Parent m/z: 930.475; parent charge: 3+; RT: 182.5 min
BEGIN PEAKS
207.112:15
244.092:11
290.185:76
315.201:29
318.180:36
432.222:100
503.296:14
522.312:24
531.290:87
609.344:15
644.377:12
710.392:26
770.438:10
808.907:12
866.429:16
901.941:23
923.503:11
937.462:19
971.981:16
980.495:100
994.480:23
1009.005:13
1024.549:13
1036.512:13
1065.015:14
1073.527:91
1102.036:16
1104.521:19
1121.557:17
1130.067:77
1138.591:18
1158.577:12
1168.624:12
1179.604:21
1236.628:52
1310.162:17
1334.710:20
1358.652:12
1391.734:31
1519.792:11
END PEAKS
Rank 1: (cam)-IFNVLGEPVDEQGPVNTNVTSPIHR - fairly confident, 85%
Modifications: carbamidomethylation on the N-terminus
Theoretical neutral mass: 2788.4144 Da
Intensity explained: 78%
Cleavages seen: 15 of 24
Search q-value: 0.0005
Order not fixed by the main ion series: G6-E7, P8-E11, P14-V15, N18-V19, P22-R25
Peak identities: 290.19 a2, 318.18 b2, 432.22 b3, 503.30 a4, 522.31 y4, 531.29 b4, 609.34 y5, 644.38 b5, 710.39 y6, 923.50 y8, 971.98 y18-NH3^2, 980.50 y18^2, 1024.55 y9, 1065.02 y20-NH3^2, 1073.53 y20^2, 1121.56 y10-NH3, 1130.07 y21^2, 1138.59 y10, 1179.60 y22^2, 1236.63 y23^2, 1310.16 y24^2, 1334.71 y12, 1391.73 y13, 1519.79 y14

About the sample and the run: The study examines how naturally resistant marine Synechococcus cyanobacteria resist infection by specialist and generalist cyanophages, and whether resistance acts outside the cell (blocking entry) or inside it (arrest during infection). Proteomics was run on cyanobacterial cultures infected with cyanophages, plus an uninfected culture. Sample conditions: organism: Synechococcus; treatment: cyanophage infection. Digest: trypsin. For these measurements the instrument was Q Exactive and fragmentation was done by HCD.